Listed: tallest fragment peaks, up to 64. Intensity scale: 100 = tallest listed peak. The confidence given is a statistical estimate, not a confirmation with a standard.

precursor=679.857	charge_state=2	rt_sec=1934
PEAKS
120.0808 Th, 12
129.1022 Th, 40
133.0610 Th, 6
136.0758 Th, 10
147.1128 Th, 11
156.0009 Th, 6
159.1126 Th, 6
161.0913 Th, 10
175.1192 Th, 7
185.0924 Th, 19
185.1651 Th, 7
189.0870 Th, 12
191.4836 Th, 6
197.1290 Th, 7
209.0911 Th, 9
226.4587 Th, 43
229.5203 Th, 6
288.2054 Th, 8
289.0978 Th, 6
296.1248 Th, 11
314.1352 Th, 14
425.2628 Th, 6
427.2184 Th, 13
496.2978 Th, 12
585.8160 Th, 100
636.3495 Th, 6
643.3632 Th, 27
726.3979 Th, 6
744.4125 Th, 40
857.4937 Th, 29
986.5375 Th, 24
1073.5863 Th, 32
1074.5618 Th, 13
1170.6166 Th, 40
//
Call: STPSELTFAHLR (0.99)
Chemical formula: C60H95N17O19; Calculated monoisotopic mass: 1357.6990 Da; Cleavages seen: 11 of 11
Peak labels: y(10)²⁺ (585.8160), y(10) (1170.6166), y(6) (744.4125), y(9) (1073.5863), y(7) (857.4937), y(5) (643.3632), y(8) (986.5375), int PS (185.0924), int PSE (314.1352), int PSEL (427.2184), immonium F (120.0808), b(2) (189.0870), y(4) (496.2978), int PSE-H2O (296.1248), a(2) (161.0913), y(2) (288.2054), y(1) (175.1192), y(11)²⁺ (636.3495), y(6)-H2O (726.3979), y(3) (425.2628)

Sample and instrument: Recorded for this sample: organism: Mycobacterium smegmatis; material: cell lysate immunoprecipitate; treatment: anti-FLAG pull-down; time: 12 h growth. The proteins underwent trypsin digestion. Tandem mass spectra were obtained on orbitrap by means of HCD fragmentation.